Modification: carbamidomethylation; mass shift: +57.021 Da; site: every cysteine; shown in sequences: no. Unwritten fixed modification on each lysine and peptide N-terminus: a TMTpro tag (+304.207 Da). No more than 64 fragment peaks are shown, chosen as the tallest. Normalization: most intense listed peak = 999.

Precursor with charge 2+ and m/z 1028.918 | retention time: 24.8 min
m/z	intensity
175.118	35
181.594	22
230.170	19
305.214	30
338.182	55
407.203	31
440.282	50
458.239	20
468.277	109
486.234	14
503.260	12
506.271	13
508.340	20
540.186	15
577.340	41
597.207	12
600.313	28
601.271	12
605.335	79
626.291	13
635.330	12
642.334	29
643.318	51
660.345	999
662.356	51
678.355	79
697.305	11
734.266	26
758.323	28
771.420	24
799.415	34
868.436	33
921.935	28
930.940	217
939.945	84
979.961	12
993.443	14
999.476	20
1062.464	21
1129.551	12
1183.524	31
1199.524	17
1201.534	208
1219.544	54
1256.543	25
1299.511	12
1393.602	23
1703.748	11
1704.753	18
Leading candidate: YHGHS(+79.97)MSDPGVS(+79.97)YR
Certainty: confident, 99%
Mods: phosphorylation on S5 and phosphorylation on S12
Share of listed intensity explained: 67%
Protein: Pyruvate dehydrogenase E1 component subunit alpha, somatic form, mitochondrial (Pdha1, P35486)
Residues: 289-302
Species: Mus musculus
Stretches of unproven order: S5-D8, P9-S12
Fragment assignments: 175.12 [y1], 338.18 [y2], 758.32 [y6], 468.28 [b1], 605.34 [b2], 662.36 [b3], 799.42 [b4], 1299.51 [b8], 407.20 [y3-H3PO4], 506.27 [y4-H3PO4], 660.35 [y6-H3PO4], 993.44 [y9-H3PO4], 868.44 [b5-H3PO4], 999.48 [b6-H3PO4], 1201.53 [b8-H3PO4], 601.27 [b8-H3PO4^2+], 440.28 [a1], 577.34 [a2], 771.42 [a4], 305.21 [whole tag]

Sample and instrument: Biological source: Mus musculus. Sample conditions: strain: Collaborative Cross strains (mixed in multiplex); material: heart; treatment: fasted 6 hours; extract: Fe-NTA phosphopeptide enrichment; multiplexed samples: male and female mice of 58 Collaborative Cross strains plus pooled reference. The peptides result from digestion with trypsin. Peptide fragmentation: HCD.